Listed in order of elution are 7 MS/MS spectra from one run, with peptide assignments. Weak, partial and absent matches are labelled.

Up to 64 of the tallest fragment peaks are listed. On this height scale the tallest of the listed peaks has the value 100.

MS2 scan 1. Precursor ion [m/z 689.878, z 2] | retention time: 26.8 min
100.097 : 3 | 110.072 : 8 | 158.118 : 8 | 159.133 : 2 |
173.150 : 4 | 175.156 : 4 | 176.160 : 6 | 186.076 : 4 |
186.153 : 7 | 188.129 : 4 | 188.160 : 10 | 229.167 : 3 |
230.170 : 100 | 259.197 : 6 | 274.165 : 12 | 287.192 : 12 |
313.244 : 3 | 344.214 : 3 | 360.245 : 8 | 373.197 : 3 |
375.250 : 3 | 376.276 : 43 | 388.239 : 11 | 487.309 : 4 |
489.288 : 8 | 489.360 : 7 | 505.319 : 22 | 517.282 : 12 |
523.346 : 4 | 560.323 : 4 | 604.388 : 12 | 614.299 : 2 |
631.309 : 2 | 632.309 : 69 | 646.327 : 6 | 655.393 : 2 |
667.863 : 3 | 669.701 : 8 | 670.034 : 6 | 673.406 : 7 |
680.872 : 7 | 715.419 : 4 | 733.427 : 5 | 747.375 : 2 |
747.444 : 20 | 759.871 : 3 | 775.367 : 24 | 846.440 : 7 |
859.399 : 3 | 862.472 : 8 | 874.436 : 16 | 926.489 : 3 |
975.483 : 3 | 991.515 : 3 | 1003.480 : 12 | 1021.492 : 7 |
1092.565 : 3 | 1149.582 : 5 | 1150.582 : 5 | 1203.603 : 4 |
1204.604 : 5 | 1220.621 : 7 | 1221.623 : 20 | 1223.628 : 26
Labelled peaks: 230.170 [tag ion], 632.309 [b4], 376.276 [y1], 775.367 [b5], 505.319 [y2], 747.444 [y4], 874.436 [b6], 604.388 [y3], 1003.480 [b7], 517.282 [b3], 287.192 [b1], 388.239 [b2], 360.245 [a2], 862.472 [y5], 489.288 [a3], 846.440 [a6], 680.872 [precursor-H2O(2+)], 259.197 [a1], 487.309 [y2-H2O], 975.483 [a7], 1092.565 [y7], 991.515 [y6], 747.375 [a5], 614.299 [b4-H2O]
Match: [TMT6plex]-GTEDE[Methyl]VEK[TMT6plex] (0.80); else [TMT6plex]-GTED[Methyl]EVEK[TMT6plex] (0.10)
The fragments leave the site open.

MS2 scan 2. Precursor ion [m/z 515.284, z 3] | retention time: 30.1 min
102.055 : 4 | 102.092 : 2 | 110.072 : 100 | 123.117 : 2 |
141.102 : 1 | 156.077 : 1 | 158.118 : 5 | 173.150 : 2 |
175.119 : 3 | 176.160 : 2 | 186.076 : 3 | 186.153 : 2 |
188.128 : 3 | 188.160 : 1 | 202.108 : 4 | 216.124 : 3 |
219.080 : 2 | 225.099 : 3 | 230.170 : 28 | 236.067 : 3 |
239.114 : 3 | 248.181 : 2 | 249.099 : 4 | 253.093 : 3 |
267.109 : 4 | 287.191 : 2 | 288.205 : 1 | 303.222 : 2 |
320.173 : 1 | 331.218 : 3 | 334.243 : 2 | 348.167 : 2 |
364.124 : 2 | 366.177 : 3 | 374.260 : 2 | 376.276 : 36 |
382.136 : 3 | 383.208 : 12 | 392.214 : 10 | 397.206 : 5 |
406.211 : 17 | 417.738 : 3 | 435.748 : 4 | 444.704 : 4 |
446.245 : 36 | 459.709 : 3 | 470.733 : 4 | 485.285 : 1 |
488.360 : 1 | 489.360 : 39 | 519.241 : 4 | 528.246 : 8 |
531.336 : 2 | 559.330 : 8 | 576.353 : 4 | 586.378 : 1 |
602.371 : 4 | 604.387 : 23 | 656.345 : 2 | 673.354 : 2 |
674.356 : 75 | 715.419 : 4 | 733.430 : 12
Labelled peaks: 110.072 [imm(H)], 674.356 [b4], 446.245 [b2], 376.276 [y1], 230.170 [tag ion], 604.387 [y2], 406.211 [b5(2+)], 733.430 [y3], 559.330 [b3], 397.206 [b5-H2O(2+)], 470.733 [b6(2+)], 267.109 [int. HE], 435.748 [y4(2+)], 102.055 [imm(E)], 715.419 [y3-H2O], 249.099 [int. HE-H2O], 382.136 [int. DHE], 331.218 [a1], 253.093 [int. DH], 225.099 [int. DH-CO], 239.114 [int. HE-CO], 366.177 [int. IDH], 364.124 [int. DHE-H2O], 656.345 [b4-H2O], 531.336 [a3], 586.378 [y2-H2O]
Match: [TMT6plex]-ESIDHEK[Succinyl]K[TMT6plex] (0.90)
Residues whose order the peaks leave open: E1-S2

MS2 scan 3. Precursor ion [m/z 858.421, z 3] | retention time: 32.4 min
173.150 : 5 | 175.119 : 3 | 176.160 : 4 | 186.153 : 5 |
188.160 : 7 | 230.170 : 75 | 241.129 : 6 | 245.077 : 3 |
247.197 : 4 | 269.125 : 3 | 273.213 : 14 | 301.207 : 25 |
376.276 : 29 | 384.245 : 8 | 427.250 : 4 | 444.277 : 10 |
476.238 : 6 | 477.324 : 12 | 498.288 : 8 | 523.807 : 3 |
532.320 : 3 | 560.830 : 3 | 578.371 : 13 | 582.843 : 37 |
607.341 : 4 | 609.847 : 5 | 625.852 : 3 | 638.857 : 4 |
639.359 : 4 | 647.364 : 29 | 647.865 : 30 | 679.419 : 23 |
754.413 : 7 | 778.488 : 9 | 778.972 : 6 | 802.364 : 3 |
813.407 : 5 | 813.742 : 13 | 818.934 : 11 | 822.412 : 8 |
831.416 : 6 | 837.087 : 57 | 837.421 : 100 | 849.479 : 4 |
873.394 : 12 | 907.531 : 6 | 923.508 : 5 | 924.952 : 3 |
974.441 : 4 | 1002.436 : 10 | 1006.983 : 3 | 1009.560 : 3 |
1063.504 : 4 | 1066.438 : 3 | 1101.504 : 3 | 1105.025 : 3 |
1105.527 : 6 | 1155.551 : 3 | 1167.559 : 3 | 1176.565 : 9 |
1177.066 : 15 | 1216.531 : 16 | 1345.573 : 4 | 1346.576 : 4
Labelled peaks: 837.421 [precursor-CH4SO(3+) M+1], 230.170 [tag ion], 837.087 [precursor-CH4SO(3+)], 582.843 [y8(2+)], 647.865 [y9(2+) M+1], 376.276 [y1], 647.364 [y9(2+)], 301.207 [b1], 679.419 [y4], 1216.531 [b9-CH4SO], 273.213 [a1], 578.371 [y3], 477.324 [y2], 873.394 [b6-CH4SO], 818.934 [y12(2+)], 1002.436 [b7-CH4SO], 778.488 [y5], 384.245 [b2-CH4SO], 498.288 [b3-CH4SO], 754.413 [y11(2+)], 907.531 [y6], 1346.576 [b10-CH4SO M+1], 1345.573 [b10-CH4SO], 639.359 [y9-NH3(2+) M+1], 638.857 [y9-NH3(2+)], 1063.504 [y16(2+)], 1066.438 [b7], 532.320 [y7(2+)], 523.807 [y7-NH3(2+)], 1101.504 [b8-CH4SO], 924.952 [y14(2+)]
Match: [TMT6plex]-AM[Oxidation]NYD[Dehydrated]DEVDETREVTTTK[TMT6plex] (0.45); else [TMT6plex]-AM[Oxidation]NYDD[Dehydrated]EVDETREVTTTK[TMT6plex] (0.45)
The fragments leave the site open.

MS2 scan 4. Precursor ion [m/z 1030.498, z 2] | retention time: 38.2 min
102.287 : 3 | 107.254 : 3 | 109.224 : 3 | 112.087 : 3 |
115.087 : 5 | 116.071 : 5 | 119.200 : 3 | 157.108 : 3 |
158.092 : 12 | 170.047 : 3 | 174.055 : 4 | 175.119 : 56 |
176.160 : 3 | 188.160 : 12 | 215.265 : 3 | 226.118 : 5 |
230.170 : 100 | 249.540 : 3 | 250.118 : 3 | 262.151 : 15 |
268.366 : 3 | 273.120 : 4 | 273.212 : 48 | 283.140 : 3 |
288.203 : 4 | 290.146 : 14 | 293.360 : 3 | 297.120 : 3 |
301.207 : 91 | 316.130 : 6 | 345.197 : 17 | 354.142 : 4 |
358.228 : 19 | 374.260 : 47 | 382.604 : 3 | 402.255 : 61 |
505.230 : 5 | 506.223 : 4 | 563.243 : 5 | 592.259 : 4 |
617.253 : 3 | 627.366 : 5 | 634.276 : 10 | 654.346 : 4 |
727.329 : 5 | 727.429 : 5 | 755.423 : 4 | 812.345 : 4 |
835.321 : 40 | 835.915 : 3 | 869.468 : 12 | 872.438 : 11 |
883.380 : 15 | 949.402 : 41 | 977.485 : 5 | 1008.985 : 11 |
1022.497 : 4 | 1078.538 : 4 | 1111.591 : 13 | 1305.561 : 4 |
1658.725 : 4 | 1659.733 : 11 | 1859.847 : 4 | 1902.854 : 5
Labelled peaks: 230.170 [tag ion], 301.207 [b1], 402.255 [b2], 175.119 [y1], 273.212 [a1], 374.260 [a2], 949.402 [y8], 835.321 [y7-NH3], 290.146 [y2], 1111.591 [b10], 158.092 [y1-NH3], 869.468 [b8], 634.276 [y6], 316.130 [int. PW[Dioxidation]], 727.429 [a6], 563.243 [y5], 226.118 [int. PQ], 627.366 [b4], 755.423 [b6], 1305.561 [y12], 1658.725 [y16], 273.120 [y2-NH3], 506.223 [y4], 283.140 [int. PQG], 157.108 [y1-H2O], 617.253 [y6-NH3], 112.087 [imm(R-NH3)]
Match: [TMT6plex]-ATPQGAGGLEPW[Dioxidation]AGSEDR (0.90)
Residues whose order the peaks leave open: P3-Q4, G5-A6, L9-E10, P11-W12, S15-E16

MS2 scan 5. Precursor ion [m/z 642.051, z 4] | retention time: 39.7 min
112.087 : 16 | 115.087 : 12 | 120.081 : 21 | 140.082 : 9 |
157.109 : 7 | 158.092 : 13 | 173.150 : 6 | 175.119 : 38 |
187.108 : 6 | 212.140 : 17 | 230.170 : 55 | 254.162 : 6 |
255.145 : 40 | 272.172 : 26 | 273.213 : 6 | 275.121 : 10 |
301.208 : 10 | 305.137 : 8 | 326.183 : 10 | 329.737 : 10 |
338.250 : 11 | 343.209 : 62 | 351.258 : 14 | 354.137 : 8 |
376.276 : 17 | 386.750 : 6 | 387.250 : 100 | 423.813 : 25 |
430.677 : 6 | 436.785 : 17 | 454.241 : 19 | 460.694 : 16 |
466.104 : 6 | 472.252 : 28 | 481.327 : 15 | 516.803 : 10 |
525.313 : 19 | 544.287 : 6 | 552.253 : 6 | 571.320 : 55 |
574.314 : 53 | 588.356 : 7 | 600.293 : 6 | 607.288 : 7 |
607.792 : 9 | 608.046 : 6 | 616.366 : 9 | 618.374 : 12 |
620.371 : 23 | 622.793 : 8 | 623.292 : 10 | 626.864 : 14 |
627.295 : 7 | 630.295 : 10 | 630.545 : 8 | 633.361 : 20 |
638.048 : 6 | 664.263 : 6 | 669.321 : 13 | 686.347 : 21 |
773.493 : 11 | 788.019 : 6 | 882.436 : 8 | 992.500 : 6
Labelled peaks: 387.250 [b3(2+)], 343.209 [y3], 571.320 [y5], 230.170 [tag ion], 574.314 [b6(2+)], 255.145 [y2-NH3], 175.119 [y1], 472.252 [y4], 272.172 [y2], 120.081 [imm(F)], 454.241 [y4-H2O], 436.785 [b4(2+)], 460.694 [y8-NH3(2+)], 112.087 [imm(R-NH3)], 158.092 [y1-NH3], 773.493 [b3], 326.183 [y3-NH3], 329.737 [b2(2+)], 301.208 [b1], 516.803 [b5(2+)], 354.137 [y6-NH3(2+)], 157.109 [y1-H2O], 273.213 [a1], 254.162 [y2-H2O]
Match: [TMT6plex]-AK[TMT6plex]DVC[Carbamidomethyl]DSC[Carbamidomethyl]SFNVDVEAPR, carrying a calcium ion in place of two protons (+37.947 Da) at an undetermined site (0.90)

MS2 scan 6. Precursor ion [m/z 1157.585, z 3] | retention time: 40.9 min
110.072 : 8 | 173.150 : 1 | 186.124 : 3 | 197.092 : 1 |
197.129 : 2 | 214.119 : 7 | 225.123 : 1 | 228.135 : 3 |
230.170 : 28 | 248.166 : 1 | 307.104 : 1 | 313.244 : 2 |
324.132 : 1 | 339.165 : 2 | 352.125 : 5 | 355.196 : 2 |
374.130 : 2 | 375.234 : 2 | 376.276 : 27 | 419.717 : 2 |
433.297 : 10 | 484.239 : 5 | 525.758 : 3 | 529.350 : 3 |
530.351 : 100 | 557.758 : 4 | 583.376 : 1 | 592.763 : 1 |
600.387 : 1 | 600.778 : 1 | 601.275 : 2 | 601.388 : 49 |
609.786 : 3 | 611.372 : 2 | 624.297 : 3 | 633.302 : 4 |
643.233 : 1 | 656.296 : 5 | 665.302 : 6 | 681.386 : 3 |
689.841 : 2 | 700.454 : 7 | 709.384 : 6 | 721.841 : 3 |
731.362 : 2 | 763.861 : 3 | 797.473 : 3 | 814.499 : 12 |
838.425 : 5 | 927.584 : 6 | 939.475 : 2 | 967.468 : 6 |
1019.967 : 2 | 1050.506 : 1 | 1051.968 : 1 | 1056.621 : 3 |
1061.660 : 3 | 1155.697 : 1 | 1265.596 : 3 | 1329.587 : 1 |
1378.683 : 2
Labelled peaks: 530.351 [y3], 601.388 [y4], 230.170 [tag ion], 376.276 [y1], 814.499 [y6], 433.297 [y2], 110.072 [imm(H)], 700.454 [y5], 214.119 [int. VN], 927.584 [y7], 709.384 [b3], 665.302 [b8(2+)], 967.468 [b5], 656.296 [b8-H2O(2+)], 838.425 [b4], 484.239 [b5(2+)], 557.758 [b6(2+)], 186.124 [int. VN-CO], 1056.621 [y8], 1265.596 [b8-CH4SO], 681.386 [a3], 763.861 [b10-NH3(2+)], 228.135 [int. IN], 797.473 [y6-NH3], 721.841 [b9(2+)], 374.130 [int. NSGD], 601.275 [b7(2+)], 355.196 [b3(2+)], 939.475 [a5], 419.717 [b4(2+)], 1378.683 [b9-CH4SO], 592.763 [b7-NH3(2+)], 1329.587 [b8], 583.376 [y4-H2O], 1155.697 [y9], 1050.506 [b6-CH4SO]
Match: [TMT6plex]-NHK[Succinyl]EEM[Oxidation]SQLTGQNSGDVNVEINVAPGK[TMT6plex] via the M+1 peak (0.85)
Residues whose order the peaks leave open: N1-K3, T10-N18

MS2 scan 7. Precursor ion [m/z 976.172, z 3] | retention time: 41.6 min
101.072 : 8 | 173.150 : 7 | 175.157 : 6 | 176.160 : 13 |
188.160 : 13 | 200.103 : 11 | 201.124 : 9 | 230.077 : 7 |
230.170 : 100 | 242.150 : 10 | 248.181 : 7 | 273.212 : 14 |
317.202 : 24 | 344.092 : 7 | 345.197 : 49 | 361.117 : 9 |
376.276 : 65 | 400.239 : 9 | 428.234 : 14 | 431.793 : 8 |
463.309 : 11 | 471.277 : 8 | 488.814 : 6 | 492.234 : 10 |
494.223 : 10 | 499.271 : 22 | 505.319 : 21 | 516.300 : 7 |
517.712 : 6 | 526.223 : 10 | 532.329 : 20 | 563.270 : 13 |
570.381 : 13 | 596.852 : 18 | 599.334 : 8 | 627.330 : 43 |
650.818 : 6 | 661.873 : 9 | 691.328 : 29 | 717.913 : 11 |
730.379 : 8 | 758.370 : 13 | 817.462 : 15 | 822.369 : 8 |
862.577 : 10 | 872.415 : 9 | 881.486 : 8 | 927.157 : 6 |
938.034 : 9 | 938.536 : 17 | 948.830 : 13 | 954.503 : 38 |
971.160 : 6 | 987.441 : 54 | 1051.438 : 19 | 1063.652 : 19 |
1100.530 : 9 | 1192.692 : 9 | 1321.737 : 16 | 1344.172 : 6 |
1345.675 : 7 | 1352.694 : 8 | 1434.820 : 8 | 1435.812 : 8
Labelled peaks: 230.170 [tag ion], 376.276 [y1], 987.441 [b7-CH4SO], 345.197 [b1], 627.330 [b4-CH4SO], 954.503 [precursor-CH4SO(3+)], 691.328 [b4], 317.202 [a1], 499.271 [b3-CH4SO], 505.319 [y2], 532.329 [y5(2+)], 1063.652 [y5], 1051.438 [b7], 596.852 [y6(2+)], 938.536 [y12(2+) M+1], 1321.737 [y7], 817.462 [y10(2+)], 428.234 [b2-CH4SO], 758.370 [b5-CH4SO], 563.270 [b3], 717.913 [y8(2+)], 862.577 [y3], 492.234 [b2], 1192.692 [y6], 361.117 [int. MND], 872.415 [b6-CH4SO], 1100.530 [b8-CH4SO], 938.034 [y12(2+)], 101.072 [imm(Q)], 1435.812 [y8 M+1], 431.793 [y3(2+)], 1434.820 [y8], 881.486 [y11(2+)], 822.369 [b5], 488.814 [y4(2+)]
Match: [TMT6plex]-DM[Oxidation]AQMNDLQAQIEESNK[TMT6plex]EK[TMT6plex] via the M+1 peak (0.99)
Residues whose order the peaks leave open: N6-D7, A10-Q11

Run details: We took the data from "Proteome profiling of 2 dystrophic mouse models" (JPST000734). The sample was taken from Mus musculus. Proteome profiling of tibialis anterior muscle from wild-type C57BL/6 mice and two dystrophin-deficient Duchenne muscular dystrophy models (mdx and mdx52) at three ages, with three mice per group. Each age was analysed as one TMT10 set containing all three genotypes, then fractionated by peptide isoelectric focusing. Experimental condition: strain: C57BL/6 background; material: tibialis anterior muscle; health: mixed: healthy and Duchenne muscular dystrophy models; multiplexed genotypes: wild type, mdx, mdx52 (3 mice each); fraction: IEF fraction 28. The sample was digested using trypsin. MS instrument: Q Exactive | fragmentation: HCD.